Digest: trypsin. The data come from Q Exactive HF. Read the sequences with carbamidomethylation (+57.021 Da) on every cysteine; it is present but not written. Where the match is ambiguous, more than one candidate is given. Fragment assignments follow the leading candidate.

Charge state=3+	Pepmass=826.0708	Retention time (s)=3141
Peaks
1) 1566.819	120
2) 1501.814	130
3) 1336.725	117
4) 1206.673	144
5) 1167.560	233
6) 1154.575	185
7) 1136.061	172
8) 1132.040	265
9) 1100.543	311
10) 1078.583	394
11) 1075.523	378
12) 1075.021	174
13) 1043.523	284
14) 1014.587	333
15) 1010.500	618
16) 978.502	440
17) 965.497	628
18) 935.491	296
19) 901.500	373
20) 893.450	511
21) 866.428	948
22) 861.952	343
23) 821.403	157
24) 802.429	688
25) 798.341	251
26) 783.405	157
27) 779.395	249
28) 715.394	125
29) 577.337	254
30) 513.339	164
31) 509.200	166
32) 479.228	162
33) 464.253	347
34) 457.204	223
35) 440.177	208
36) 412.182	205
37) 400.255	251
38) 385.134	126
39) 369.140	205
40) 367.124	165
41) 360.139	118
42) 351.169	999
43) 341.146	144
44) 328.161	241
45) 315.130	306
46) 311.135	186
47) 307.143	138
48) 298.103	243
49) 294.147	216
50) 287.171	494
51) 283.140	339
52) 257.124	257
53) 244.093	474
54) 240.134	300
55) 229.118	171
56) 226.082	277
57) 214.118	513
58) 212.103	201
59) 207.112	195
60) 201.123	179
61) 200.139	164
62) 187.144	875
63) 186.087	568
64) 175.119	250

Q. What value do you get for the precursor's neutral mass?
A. Result 2475.191 Da; calc: (m/z − 1.00728) × 3.

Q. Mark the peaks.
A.
m/z 214.118: b_3
m/z 257.124: int. AAN
m/z 287.171: y_3-CH4SO
m/z 294.147: y_2
m/z 311.135: b_4-NH3
m/z 315.130: int. ANE
m/z 328.161: b_4
m/z 351.169: y_3
m/z 360.139: int. TEE
m/z 400.255: y_4-CH4SO
m/z 440.177: b_5-NH3
m/z 457.204: b_5
m/z 464.253: y_4
m/z 513.339: y_5-CH4SO
m/z 577.337: y_5
m/z 715.394: y_7-CH4SO
m/z 779.395: y_7
m/z 783.405: y_14++
m/z 802.429: y_8-CH4SO
m/z 866.428: y_8
m/z 893.450: y_16++
m/z 901.500: y_9-CH4SO
m/z 965.497: y_9
m/z 978.502: y_18-CH4SO++
m/z 1010.500: y_18++
m/z 1014.587: y_10-CH4SO
m/z 1075.021: y_19++
m/z 1075.523: y_19++ M+1
m/z 1078.583: y_10
m/z 1132.040: y_20++
m/z 1167.560: y_21++
m/z 1206.673: y_11
m/z 1501.814: y_14-CH4SO

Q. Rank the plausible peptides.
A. AAANESFGYTEEKLVSSDIIGM[+15.9949]K (almost certain, 99%)

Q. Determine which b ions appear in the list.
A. b3, b4 and b5.

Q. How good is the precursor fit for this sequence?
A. Calc. m/z 826.0686, error +2.7 ppm.